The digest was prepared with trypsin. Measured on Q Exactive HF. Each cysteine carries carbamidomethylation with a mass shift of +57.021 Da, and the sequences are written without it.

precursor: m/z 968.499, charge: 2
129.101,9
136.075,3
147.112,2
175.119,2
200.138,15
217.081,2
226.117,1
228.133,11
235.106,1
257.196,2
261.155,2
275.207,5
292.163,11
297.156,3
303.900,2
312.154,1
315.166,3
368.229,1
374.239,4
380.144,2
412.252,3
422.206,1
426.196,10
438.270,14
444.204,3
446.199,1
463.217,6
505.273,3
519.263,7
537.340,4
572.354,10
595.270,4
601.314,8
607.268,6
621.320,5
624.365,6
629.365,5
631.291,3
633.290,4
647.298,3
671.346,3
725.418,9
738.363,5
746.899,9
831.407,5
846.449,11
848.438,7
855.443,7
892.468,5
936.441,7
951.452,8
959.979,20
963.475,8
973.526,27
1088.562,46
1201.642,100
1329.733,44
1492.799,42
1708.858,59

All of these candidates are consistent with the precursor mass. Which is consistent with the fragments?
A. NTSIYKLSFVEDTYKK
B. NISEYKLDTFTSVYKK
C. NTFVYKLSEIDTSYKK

It's B: NISEYKLDTFTSVYKK. Counting the matched b and y ions gives 4 for A, 20 for B and 4 for C.

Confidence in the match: 0.99
Assigned peaks: y1 at 147.11, y2 at 275.21, y3 at 438.27, y4 at 537.34, y5 at 624.37, y6 at 725.42, y8 at 973.53, y9 at 1088.56, y10 at 1201.64, y10++ at 601.31, y11 at 1329.73, y12 at 1492.80, y12++ at 746.90, y14 at 1708.86, b2 at 228.13, b3 at 315.17, b4 at 444.20, b5 at 607.27, b7 at 848.44, b8 at 963.48, b14++ at 831.41, y1-H2O at 129.10, y2-H2O at 257.20, y7-NH3 at 855.44, b3-H2O at 297.16, b4-H2O at 426.20, a2 at 200.14, p-NH3++ at 959.98, int(SE) at 217.08, int(YK) at 292.16, int(SEY) at 380.14, immonium Y at 136.08